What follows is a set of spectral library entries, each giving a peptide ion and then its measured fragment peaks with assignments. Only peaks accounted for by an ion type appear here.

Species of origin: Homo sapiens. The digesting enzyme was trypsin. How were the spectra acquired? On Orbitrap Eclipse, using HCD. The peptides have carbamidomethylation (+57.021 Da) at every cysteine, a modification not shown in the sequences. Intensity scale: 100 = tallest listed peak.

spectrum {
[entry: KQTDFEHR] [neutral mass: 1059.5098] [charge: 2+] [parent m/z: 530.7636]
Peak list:
120.080   34 (imm F)
158.092   19 (y1-NH3)
175.118   100 (y1)
240.135   30 (b2-NH3)
312.179   32 (y2)
441.227   15 (y3)
458.207   13 (y7-NH3++)
522.255   38 (p-NH3++)
588.290   29 (y4)
804.368   78 (y6)
915.388   18 (y7-NH3)
932.420   53 (y7)
}
Match confidence: confident, 99%